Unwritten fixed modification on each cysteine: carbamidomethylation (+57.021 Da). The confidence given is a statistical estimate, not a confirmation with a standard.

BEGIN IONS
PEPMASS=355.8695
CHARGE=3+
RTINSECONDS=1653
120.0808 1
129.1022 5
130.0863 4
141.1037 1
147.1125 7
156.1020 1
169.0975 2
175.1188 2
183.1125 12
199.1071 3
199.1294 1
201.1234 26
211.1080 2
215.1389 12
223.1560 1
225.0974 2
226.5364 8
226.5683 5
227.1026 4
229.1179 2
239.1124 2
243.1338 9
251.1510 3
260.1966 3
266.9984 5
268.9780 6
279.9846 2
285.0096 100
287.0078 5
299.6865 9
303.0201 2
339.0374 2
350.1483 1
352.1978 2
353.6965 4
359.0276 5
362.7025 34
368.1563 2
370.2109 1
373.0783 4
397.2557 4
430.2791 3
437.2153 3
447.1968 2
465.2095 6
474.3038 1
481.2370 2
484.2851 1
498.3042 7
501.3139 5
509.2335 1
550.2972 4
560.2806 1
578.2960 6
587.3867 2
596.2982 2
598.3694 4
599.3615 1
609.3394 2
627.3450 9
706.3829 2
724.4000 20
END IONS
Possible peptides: {"IEVPETHLK": "99%"}
Theoretical neutral mass: 1064.5866 Da | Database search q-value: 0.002 | From protein: 60S ribosomal protein L7 (FOMPIDRAFT_1024565, S8E162) | Residues: 13-21 | Observed mass: 1064.587 Da
Annotated peaks: y1-H2O 129.1022 | y1-NH3 130.0863 | y1 147.1125 | y3²⁺ 199.1294 | a2 215.1389 | b2 243.1338 | y2 260.1966 | internal ETH-H2O 350.1483 | internal THL 352.1978 | y6-H2O²⁺ 353.6965 | y6²⁺ 362.7025 | internal ETH 368.1563 | y3 397.2557 | internal PETH 465.2095 | internal ETHL 481.2370 | y4 498.3042 | internal PETHL 578.2960 | y5-H2O 609.3394 | y5 627.3450 | y6-H2O 706.3829 | y6 724.4000

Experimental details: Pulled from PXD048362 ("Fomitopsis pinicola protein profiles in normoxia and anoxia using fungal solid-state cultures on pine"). Sample organism: Fomitopsis pinicola. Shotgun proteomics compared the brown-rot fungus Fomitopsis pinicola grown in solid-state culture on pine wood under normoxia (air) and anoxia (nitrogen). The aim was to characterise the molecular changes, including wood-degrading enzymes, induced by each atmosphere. Proteins were cut into peptides with trypsin. Instrument | Orbitrap Exploris 480.